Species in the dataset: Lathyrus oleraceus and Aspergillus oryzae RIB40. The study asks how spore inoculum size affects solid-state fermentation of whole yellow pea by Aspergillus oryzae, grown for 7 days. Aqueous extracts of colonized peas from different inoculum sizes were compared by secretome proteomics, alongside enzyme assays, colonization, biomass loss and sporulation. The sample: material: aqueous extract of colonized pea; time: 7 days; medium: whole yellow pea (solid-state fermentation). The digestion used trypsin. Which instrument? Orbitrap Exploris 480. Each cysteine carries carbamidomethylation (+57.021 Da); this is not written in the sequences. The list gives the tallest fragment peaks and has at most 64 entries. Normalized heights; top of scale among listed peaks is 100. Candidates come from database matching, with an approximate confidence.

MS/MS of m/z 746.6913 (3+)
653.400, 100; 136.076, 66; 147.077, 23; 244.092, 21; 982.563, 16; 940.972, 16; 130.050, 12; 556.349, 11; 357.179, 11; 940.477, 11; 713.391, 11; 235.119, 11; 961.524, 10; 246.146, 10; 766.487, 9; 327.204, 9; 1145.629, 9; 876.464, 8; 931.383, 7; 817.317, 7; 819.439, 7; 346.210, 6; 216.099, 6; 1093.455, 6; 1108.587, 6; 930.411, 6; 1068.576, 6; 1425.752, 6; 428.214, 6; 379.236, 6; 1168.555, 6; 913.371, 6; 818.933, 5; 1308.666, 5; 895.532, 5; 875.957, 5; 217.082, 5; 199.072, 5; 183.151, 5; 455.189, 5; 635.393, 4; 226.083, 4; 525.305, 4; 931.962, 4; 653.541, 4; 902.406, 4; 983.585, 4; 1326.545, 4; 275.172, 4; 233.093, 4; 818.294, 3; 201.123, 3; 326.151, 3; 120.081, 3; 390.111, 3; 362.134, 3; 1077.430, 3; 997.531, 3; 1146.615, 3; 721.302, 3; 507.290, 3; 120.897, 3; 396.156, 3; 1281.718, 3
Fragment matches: {"136.076": "imm Y", "199.072": "int(SE-H2O)", "216.099": "a2", "217.082": "int(SE)", "226.083": "b2-H2O", "244.092": "b2", "275.172": "y2", "327.204": "y6^2+", "346.210": "y3", "357.179": "b3", "379.236": "int(PPLA)", "390.111": "int(NCD)", "428.214": "b4", "556.349": "y5", "653.400": "y6", "766.487": "y7", "817.317": "b7", "895.532": "y8", "902.406": "a8", "913.371": "b8-NH3", "930.411": "b8", "982.563": "y9", "1093.455": "b9", "1145.629": "y10", "1308.666": "y11", "1326.545": "b11-NH3"}
What it could be:
#1 NEIANCDIYYSELPPLAQK, 90%
Modified residues: only the fixed ones | Formula: C99H152N24O33S | Monoisotopic mass: 2237.0674 Da | Bond coverage: 13 of 18 | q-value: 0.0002 | From protein: Neutral protease 2 (AO090010000493, P46076) | Organism: Aspergillus oryzae